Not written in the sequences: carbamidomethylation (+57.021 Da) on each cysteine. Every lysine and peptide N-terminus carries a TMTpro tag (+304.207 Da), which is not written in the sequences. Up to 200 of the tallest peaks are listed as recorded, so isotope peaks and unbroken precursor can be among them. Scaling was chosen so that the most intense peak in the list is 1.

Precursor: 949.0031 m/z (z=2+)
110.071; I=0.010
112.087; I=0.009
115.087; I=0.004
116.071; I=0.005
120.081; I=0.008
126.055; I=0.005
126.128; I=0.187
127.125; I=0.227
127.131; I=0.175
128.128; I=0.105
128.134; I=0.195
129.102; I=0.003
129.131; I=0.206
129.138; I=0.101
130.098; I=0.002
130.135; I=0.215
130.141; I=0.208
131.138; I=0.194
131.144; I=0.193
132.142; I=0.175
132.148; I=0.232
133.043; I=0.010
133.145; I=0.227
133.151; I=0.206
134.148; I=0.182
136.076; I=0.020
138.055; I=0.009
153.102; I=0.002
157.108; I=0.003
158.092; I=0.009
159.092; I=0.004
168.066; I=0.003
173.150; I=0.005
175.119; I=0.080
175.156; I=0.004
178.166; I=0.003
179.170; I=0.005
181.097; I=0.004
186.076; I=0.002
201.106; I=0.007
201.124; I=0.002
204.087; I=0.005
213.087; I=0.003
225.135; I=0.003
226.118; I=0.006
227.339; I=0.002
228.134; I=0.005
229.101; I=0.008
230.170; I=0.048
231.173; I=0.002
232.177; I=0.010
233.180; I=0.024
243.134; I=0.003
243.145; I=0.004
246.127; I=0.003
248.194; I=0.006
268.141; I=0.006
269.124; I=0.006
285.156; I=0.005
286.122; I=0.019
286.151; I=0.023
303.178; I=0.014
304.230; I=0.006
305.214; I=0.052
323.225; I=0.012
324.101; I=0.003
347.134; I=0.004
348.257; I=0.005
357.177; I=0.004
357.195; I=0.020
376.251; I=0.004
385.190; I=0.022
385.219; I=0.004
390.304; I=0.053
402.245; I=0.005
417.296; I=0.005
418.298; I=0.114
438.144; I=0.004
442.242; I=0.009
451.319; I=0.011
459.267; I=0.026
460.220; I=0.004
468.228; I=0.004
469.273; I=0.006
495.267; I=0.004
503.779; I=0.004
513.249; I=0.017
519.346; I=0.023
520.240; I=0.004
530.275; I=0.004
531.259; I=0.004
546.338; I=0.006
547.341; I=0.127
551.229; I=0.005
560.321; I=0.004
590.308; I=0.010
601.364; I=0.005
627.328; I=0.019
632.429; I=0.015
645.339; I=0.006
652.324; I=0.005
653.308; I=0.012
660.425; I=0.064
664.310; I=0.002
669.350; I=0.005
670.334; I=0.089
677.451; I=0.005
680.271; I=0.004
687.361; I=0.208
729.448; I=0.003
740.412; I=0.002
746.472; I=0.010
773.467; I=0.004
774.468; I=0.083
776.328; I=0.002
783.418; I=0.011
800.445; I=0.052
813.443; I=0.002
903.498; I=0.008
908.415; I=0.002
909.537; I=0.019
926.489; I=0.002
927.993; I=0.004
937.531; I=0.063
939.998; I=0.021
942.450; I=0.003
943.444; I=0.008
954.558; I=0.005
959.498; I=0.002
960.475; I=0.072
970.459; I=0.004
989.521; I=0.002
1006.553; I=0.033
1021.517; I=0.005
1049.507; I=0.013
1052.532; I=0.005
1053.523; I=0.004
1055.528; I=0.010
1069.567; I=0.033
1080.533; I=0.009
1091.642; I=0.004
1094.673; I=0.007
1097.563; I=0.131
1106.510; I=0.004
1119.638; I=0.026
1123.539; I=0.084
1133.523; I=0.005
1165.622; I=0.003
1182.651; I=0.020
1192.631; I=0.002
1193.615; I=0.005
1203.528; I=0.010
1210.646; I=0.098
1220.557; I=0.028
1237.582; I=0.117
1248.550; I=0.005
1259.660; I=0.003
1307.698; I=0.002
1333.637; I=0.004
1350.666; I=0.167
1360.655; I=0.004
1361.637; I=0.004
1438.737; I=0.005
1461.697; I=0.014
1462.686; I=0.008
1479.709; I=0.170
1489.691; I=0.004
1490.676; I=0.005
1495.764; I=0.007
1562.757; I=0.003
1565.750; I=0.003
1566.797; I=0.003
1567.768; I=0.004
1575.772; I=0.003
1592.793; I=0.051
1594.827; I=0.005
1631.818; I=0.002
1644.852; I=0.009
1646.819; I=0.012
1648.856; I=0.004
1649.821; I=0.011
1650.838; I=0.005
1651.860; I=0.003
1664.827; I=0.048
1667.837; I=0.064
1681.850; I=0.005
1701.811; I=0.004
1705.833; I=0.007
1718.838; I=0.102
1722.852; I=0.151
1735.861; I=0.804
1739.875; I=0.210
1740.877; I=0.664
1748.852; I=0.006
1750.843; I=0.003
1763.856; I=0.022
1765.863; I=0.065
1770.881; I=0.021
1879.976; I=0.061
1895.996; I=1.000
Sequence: LELNYCIPMGVQR (prob. 99%)
Elemental formula: C77[13C]7H138N20[15N]2O23S2 | Calculated mass: 1895.9922 Da | Precursor mass error: -0.3 ppm | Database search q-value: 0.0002 | Protein: Sorting and assembly machinery component 50 homolog (Samm50, Q6AXV4) | Location: 440-452 | Protein's organism: Rattus norvegicus | Precursor neutral mass: 1895.992 Da | Stretches of unproven order: none
Annotated peaks: 132.148 reporter; 127.125 reporter; 133.145 reporter; 130.135 reporter; 687.361 y6; 130.141 reporter; 129.131 reporter; 133.151 reporter; 128.134 reporter; 131.138 reporter; 131.144 reporter; 126.128 reporter; 134.148 reporter; 127.131 reporter; 132.142 reporter; 1479.709 y12; 1350.666 y11; 1097.563 b6; 547.341 b2; 1237.582 y10; 418.298 b1; 128.128 reporter; 129.138 reporter; 1210.646 b7; 670.334 y6-NH3; 1123.539 y9; 774.468 b4; 175.119 y1; 960.475 y8; 660.425 b3; 937.531 b5; 390.304 a1; 305.214 cleaved tag; 800.445 y7; 1069.567 a6; 1220.557 y10-NH3; 459.267 y4; 286.151 y2-NH3; 519.346 a2; 385.190 int PMGV; 939.998 parent-H2O 2+; 136.076 Imm-Y; 1182.651 a7; 909.537 a5; 286.122 int PMG; 513.249 int PMGVQ; 632.429 a3; 1461.697 y12-H2O; 303.178 y2; 783.418 y7-NH3; 590.308 y5; 133.043 Imm-C(cam); 746.472 a4; 442.242 y4-NH3; 1080.533 b6-NH3; 158.092 y1-NH3; 112.087 Imm-R-NH3; 943.444 y8-NH3; 1495.764 b10; 1438.737 b9; 285.156 int GVQ; 1193.615 b7-NH3; 551.229 int LNYC; 1594.827 b11; 402.245 y3; 1333.637 y11-NH3; 385.219 y3-NH3; 438.144 int NYC; 357.177 int ELN; 520.240 int ELNY; 1106.510 y9-NH3; 157.108 y1-H2O; 1192.631 b7-H2O; 1307.698 b8

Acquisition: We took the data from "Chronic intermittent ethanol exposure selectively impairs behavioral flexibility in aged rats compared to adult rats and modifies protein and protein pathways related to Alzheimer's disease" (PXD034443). Species sampled: Rattus norvegicus. The sample: material: hippocampus; time: young adult (8 weeks old at start); tmt mix: ethanol gavage and water gavage rats; fraction: 9. The protein sample was treated with trypsin for digestion. The instrument in this experiment was Q Exactive HF.